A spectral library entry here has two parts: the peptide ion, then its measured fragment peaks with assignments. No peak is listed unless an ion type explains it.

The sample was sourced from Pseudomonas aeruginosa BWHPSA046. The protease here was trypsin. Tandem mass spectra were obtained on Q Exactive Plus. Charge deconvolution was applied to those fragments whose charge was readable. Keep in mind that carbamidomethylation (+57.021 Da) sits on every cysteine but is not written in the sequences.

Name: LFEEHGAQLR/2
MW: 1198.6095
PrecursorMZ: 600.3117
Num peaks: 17
84.05 19 imm E-H2O
86.10 76 imm L/I
101.07 16 imm Q
110.07 57 imm H
112.09 7 imm R-NH3
120.08 30 imm F
175.12 69 y1
233.17 41 a2
261.16 21 b2
461.23 21 y8-H2O++
470.23 13 y8++
487.30 9 y4
543.77 34 y9++
544.33 51 y5
681.38 100 y6
810.42 30 y7
939.46 54 y8
Chance of being right: 99%

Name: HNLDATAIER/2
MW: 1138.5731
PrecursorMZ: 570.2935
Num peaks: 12
84.05 13 imm E-H2O
86.10 55 imm L/I
102.06 14 imm E
110.07 100 imm H
158.09 14 y1-NH3
175.12 48 y1
235.08 7 b2-NH3
252.11 24 b2
660.37 21 y6
775.39 8 y7
888.48 13 y8
1002.52 33 y9
Chance of being right: 99%

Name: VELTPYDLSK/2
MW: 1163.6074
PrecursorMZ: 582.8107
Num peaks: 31
84.04 4 imm E-H2O
84.08 5 imm K-NH3
86.10 27 imm L/I
102.06 9 imm E
129.10 3 y1-H2O
136.08 3 imm Y
147.11 3 y1
187.14 7 internal LT-CO
197.13 4 internal LT-H2O
201.12 62 a2
215.14 11 internal LT
229.12 81 b2
234.15 3 y2
261.12 2 internal PY
342.20 11 b3
347.23 8 y3
376.15 19 internal PYD
443.25 6 b4
462.26 11 y4
477.20 3 internal TPYD
489.24 9 internal PYDL
576.27 5 internal PYDLS
625.32 4 y5
704.36 4 y6-H2O
722.37 100 y6
805.41 3 y7-H2O
823.42 39 y7
918.50 9 y8-H2O
936.50 47 y8
1047.53 3 y9-H2O
1065.54 9 y9
Chance of being right: 99%

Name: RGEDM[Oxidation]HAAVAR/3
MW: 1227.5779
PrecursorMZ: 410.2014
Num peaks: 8
110.07 70 imm H
175.12 28 y1
312.68 60 y6++
388.87 100 precursor-CH4SO+++
416.26 39 y4
458.20 89 b4
487.30 78 y5
707.39 71 y7-CH4SO
Chance of being right: 99%

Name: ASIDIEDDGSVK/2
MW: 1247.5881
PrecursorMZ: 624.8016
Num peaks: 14
129.10 23 y1-H2O
147.11 10 y1
159.08 26 b2
173.13 19 internal SI-CO
201.12 14 internal SI
229.12 22 internal ID
254.15 15 b3-H2O
387.19 26 b4
390.23 7 y4
505.26 11 y5
620.29 22 y6
749.33 77 y7
862.40 36 y8
977.44 100 y9
Chance of being right: 99%

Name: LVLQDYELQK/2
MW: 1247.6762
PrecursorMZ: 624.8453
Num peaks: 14
101.07 43 imm Q
102.06 16 imm E
129.10 25 y1-H2O
136.08 49 imm Y
147.11 16 y1
185.16 100 a2
213.16 54 b2
517.29 11 y4
680.37 14 y5
778.35 22 y6-NH3
795.39 25 y6
906.43 12 y7-NH3
923.44 18 y7
1036.52 67 y8
Chance of being right: 99%